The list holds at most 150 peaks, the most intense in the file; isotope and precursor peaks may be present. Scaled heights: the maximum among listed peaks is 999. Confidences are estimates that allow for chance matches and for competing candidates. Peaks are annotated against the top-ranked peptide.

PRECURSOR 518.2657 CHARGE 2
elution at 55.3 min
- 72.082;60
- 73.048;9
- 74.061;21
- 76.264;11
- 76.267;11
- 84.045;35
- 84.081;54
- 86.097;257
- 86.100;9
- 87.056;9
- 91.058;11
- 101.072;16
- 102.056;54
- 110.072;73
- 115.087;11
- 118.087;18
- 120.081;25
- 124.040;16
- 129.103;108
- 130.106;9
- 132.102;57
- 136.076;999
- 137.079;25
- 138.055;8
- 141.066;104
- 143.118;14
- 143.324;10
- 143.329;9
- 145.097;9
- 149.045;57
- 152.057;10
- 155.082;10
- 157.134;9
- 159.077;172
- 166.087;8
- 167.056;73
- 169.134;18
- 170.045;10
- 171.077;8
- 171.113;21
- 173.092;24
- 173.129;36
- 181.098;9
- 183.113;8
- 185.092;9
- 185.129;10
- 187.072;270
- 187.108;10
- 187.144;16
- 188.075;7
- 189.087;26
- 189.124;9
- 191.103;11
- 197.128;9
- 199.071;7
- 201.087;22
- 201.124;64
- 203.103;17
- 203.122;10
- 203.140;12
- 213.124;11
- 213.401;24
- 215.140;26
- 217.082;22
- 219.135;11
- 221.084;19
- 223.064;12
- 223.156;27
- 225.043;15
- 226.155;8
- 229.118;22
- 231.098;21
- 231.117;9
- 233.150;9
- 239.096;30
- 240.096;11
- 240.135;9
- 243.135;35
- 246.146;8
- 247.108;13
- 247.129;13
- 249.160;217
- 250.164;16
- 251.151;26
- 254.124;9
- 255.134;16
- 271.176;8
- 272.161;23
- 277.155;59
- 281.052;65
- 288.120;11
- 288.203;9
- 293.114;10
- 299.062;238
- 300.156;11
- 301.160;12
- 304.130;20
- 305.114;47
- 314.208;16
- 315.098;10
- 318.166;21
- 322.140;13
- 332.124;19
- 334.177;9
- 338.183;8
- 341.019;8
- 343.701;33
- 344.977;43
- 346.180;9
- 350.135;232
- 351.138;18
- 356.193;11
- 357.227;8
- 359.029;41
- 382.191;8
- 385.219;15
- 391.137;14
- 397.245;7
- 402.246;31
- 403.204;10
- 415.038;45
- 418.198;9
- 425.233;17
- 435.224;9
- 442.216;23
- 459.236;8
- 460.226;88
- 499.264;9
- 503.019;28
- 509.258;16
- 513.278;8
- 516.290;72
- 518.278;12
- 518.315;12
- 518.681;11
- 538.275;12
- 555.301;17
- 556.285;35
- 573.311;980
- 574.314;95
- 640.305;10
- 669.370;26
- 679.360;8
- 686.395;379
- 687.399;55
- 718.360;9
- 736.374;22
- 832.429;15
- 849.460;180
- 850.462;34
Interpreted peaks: E-H2O immonium 84.045, L/I immonium 86.097, N immonium 87.056, E immonium 102.056, y1+ 132.102, Y immonium 136.076, Y immonium M+1 137.079, int. LG-CO 143.118, a2+ 159.077, int. LG 171.113, b2+ 187.072, b2+ M+1 188.075, int. YL-CO 249.160, int. YL-CO M+1 250.164, y2-NH3+ 271.176, int. YL 277.155, y2+ 288.203, int. EY 293.114, a3+ 322.140, b3-H2O+ 332.124, int. YLG 334.177, y6++ 343.701, b3+ 350.135, b3+ M+1 351.138, y3-NH3+ 385.219, y3+ 402.246, y7++ 425.233, int. GNNR 442.216, y4-NH3+ 499.264, p-H2O++ 509.258, y4+ 516.290, y5-NH3+ 556.285, y5+ 573.311, y5+ M+1 574.314, y6-NH3+ 669.370, y6+ 686.395, y6+ M+1 687.399, y7-NH3+ 832.429, y7+ 849.460, y7+ M+1 850.462
Best candidate: GEYLGNNRL [almost certain, 99%]
Modifications: none
Monoisotopic mass: 1034.5145 Da
Precursor mass error: +2.3 ppm
Backbone bonds with an ion: 7 of 8
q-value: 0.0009
Protein's organism: Homo sapiens
Stretches of unproven order: G1-E2

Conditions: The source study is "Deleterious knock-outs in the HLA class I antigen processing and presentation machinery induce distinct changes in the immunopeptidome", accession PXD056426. organism=Homo sapiens. Recorded for this sample: strain: HAP1; material: cultured cells; extract: HLA class I immunopeptides (W6/32 immunoprecipitation). Prep note: protease digestion skipped. MS2 spectra: HCD, acquired on Q Exactive HF.